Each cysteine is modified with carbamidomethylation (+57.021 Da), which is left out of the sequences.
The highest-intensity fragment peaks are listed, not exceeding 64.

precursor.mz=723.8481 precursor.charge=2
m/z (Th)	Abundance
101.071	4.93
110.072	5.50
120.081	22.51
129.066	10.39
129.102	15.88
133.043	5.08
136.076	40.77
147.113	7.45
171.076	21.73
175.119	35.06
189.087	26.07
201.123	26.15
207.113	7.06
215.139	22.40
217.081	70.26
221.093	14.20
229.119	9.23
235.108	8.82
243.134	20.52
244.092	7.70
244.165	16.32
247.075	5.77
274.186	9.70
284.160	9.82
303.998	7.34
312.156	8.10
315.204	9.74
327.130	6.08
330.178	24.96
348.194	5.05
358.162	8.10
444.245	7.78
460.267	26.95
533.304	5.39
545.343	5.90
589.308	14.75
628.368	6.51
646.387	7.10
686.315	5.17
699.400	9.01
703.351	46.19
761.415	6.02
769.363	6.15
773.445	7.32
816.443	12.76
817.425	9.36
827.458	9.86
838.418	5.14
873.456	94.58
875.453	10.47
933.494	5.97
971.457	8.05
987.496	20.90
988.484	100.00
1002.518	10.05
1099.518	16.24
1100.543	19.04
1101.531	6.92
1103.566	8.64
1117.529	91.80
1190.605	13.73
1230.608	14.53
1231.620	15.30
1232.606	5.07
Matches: {"TDIEN[+0.9840]GLNEWVR": "secure"}
Modifications: deamidation on N5
Monoisotopic mass: 1445.6787 Da
Precursor error: +2.1 ppm
Matched intensity: 61%
Backbone bonds with an ion: 10 of 11
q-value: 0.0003
Protein: Type VI secretion protein, EvpB/VC_A0108 family (evpB, A0AAI8MPS7)
Position in protein: 409-420
Species: Helicobacter cinaedi
Neutral mass: 1445.682 Da
Order taken from the database: T1-D2
Peak annotations:
988.484	y8+
873.456	y7+
1117.529	y9+
217.081	b2+
703.351	y5+
175.119	y1+
460.267	y3+
201.123	internal DI-CO
189.087	a2+
215.139	internal IE-CO
243.134	internal IE
1099.518	y9-H2O+
1231.620	y10+ isotope
589.308	y4+
1230.608	y10+
816.443	y6+
274.186	y2+
229.119	internal DI
312.156	b3-H2O+
358.162	internal DIE
971.457	y8-NH3+
244.092	internal NE

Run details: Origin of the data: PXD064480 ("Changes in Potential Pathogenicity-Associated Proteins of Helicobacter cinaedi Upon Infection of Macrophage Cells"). The sample analysed here came from Helicobacter cinaedi CCUG 18818 = ATCC BAA-847. Experimental condition: strain: ATCC BAA-847. Cleaved with trypsin. The experiment used Q Exactive HF as its mass spectrometer.